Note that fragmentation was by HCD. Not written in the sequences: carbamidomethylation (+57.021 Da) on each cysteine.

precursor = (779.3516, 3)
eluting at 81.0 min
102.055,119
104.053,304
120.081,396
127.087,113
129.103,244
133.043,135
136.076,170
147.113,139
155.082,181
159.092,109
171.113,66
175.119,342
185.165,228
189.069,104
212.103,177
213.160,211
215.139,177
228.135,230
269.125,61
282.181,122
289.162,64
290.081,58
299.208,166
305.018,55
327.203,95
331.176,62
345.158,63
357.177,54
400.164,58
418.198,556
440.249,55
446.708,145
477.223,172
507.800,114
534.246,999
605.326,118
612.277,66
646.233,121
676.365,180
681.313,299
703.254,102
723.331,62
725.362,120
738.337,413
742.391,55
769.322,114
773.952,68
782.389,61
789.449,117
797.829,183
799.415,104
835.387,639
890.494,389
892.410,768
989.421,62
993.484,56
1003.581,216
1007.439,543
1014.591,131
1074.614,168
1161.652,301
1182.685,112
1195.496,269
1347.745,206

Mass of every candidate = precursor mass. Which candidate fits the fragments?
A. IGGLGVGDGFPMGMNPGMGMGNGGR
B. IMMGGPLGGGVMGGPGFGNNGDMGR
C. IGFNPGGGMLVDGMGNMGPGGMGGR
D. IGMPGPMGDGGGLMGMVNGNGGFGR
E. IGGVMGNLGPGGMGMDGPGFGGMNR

Result: E, IGGVMGNLGPGGMGMDGPGFGGMNR.

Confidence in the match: 0.99
Matched peaks: [(104.053, "immonium M"), (120.081, "immonium F"), (127.087, "int. GP-CO"), (155.082, "int. GP"), (171.113, "b2"), (175.119, "y1"), (189.069, "int. MG"), (212.103, "int. GPG"), (228.135, "b3"), (269.125, "int. GPGG"), (289.162, "y2"), (299.208, "a4"), (327.203, "b4"), (345.158, "int. GGVM"), (400.164, "int. PGGMG"), (418.198, "y8^2+"), (446.708, "y9^2+"), (477.223, "y4"), (534.246, "y5"), (612.277, "b7-NH3"), (681.313, "y6"), (725.362, "b8-NH3"), (738.337, "y7"), (742.391, "b8"), (769.322, "y16^2+"), (782.389, "b9-NH3"), (797.829, "y17^2+"), (799.415, "b9"), (835.387, "y8"), (892.410, "y9"), (989.421, "y10-H2O"), (993.484, "b12-NH3"), (1007.439, "y10"), (1195.496, "y12")]